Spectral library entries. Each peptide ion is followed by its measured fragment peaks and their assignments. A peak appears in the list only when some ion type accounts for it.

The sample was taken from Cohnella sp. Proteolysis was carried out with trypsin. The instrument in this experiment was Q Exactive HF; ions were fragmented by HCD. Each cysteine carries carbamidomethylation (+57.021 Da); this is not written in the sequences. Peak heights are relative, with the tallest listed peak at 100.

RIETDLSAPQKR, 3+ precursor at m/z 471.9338
528.327 = 100% <y4>; 615.310 = 78% <b5>; 175.119 = 47% <y1>;
264.667 = 45% <y4^2>; 686.397 = 34% <y6>; 102.056 = 31% <imm. E>;
728.402 = 26% <b6>; 599.363 = 21% <y5>; 815.425 = 20% <b7>;
127.087 = 13% <b2-NH3^2>; 466.261 = 13% <precursor-NH3^3>; 300.186 = 12% <y5^2>;
886.468 = 12% <b8>; 400.247 = 11% <y7^2>; 101.071 = 11% <imm. Q>;
343.699 = 11% <y6^2>; 408.219 = 9% <b7^2>; 112.087 = 9% <imm. R-NH3>;
431.274 = 8% <y3>; 158.093 = 8% <y1-NH3>; 858.474 = 8% <a8>;
547.288 = 5% <b10-H2O^2>
Probability correct: 0.99

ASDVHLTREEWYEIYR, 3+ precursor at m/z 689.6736
847.918 = 100% <y12^2>; 779.390 = 75% <y11^2>; 136.076 = 44% <imm. Y>;
175.120 = 42% <y1>; 722.853 = 39% <y10^2>; 684.001 = 35% <precursor-NH3^3>;
672.333 = 35% <y9^2>; 274.102 = 33% <b3>; 110.072 = 33% <imm. H>;
666.329 = 29% <y15^3 isotope>; 102.055 = 26% <imm. E>; 683.671 = 22% <precursor-H2O^3>;
256.093 = 21% <b3-H2O>; 954.977 = 20% <y14^2>; 637.316 = 19% <y14^3 isotope>;
665.992 = 18% <y15^3>; 663.333 = 17% <y9-H2O^2>; 580.312 = 16% <y4>;
897.457 = 16% <y13^2>; 510.234 = 15% <b5>; 743.378 = 14% <y5>;
636.984 = 14% <y14^3>; 482.237 = 14% <a5>; 598.642 = 13% <y13^3>;
808.882 = 13% <b13^2>; 131.082 = 12% <a2>; 623.321 = 11% <b6>;
159.077 = 11% <b2>; 929.447 = 11% <y6>; 159.091 = 11% <imm. W>;
451.268 = 11% <y3>; 839.416 = 9% <y12-NH3^2>; 998.493 = 9% <y15^2>;
569.776 = 9% <b10^2>; 663.803 = 9% <y9-NH3^2>; 158.093 = 9% <y1-NH3>
Probability correct: 0.99

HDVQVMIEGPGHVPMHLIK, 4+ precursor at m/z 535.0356
110.072 = 100% <imm. H>; 579.290 = 98% <b5>; 129.103 = 73% <y1-H2O>;
104.053 = 72% <imm. M>; 480.221 = 59% <b4>; 147.113 = 46% <y1>;
710.329 = 45% <b6>; 738.430 = 42% <y6>; 593.333 = 42% <y11^2>;
714.400 = 39% <y13^2>; 657.852 = 34% <y12^2>; 102.055 = 28% <imm. E>;
130.087 = 27% <y1-NH3>; 649.350 = 26% <y12-H2O^2 isotope>; 260.198 = 24% <y2>;
648.849 = 20% <y12-H2O^2>; 101.072 = 17% <imm. Q>; 253.093 = 16% <b2>;
352.164 = 15% <b3>; 240.614 = 15% <b4^2>; 779.921 = 14% <y14^2>
Probability correct: 0.99

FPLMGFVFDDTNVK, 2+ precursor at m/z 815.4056
1141.553 = 100% <y10>; 245.129 = 89% <b2>; 461.269 = 86% <y4>;
358.213 = 83% <b3>; 1272.599 = 71% <y11>; 217.134 = 68% <a2>;
838.396 = 68% <y7>; 211.144 = 59% <int(PL)>; 576.301 = 57% <y5>;
120.081 = 51% <imm. F>; 741.867 = 46% <y13^2>; 183.150 = 39% <int(PL-CO)>;
937.463 = 38% <y8>; 691.330 = 36% <y6>; 489.255 = 33% <b4>;
1385.663 = 33% <y12>; 147.113 = 31% <y1>; 1084.535 = 29% <y9>;
129.102 = 23% <y1-H2O>; 546.274 = 21% <b5>; 360.224 = 20% <y3>;
342.186 = 18% <int(PLM)>; 693.343 = 17% <b6>; 130.086 = 16% <y1-NH3>;
792.414 = 16% <b7>; 246.183 = 14% <y2>; 806.902 = 14% <precursor-NH3^2>;
645.340 = 12% <int(PLMGFV)>; 939.480 = 12% <b8>; 518.277 = 11% <a5>;
665.345 = 10% <a6>; 304.164 = 9% <int(GFV)>; 674.294 = 8% <y6-NH3>
Probability correct: 0.99